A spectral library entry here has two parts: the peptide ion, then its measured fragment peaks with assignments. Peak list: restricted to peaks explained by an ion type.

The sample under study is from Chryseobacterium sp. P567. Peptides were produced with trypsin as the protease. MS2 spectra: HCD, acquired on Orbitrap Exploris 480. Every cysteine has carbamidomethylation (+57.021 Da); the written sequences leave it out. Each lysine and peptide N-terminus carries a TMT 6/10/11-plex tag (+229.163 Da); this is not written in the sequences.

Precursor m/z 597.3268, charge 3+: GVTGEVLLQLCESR
112.09,16 [imm R-17];
133.04,39 [imm C(cam)];
158.09,31 [y1-17];
175.12,76 [y1];
185.16,20 [internal VL-28];
187.07,27 [internal GE];
199.18,50 [internal LL-28];
201.12,12 [internal VT];
213.16,17 [internal VL];
214.16,19 [internal LQ-28];
227.18,18 [internal LL];
230.17,52 [whole tag];
242.15,80 [internal LQ];
245.12,32 [y2-17];
262.15,164 [y2];
274.12,16 [internal LC];
287.19,10 [b1];
290.08,30 [internal CE];
355.23,23 [internal LLQ];
358.26,21 [a2];
377.11,13 [internal CES];
385.15,29 [internal LCE-18];
386.26,64 [b2];
387.68,55 [y6-18^2];
391.19,76 [y3];
403.16,13 [internal LCE];
487.31,53 [b3];
534.20,41 [y4-17];
544.33,100 [b4];
551.22,254 [y4];
645.38,131 [a5];
647.28,13 [y5-17];
664.31,365 [y5];
673.37,999 [b5];
744.44,110 [a6];
754.43,18 [b6-18];
772.44,760 [b6];
774.36,73 [y6-18];
775.34,148 [y6-17];
792.37,381 [y6];
857.53,36 [a7];
885.52,366 [b7];
888.42,10 [y7-17];
905.45,326 [y7];
998.61,50 [b8];
1001.51,11 [y8-17];
1018.53,109 [y8]
Confidence: very high, 99%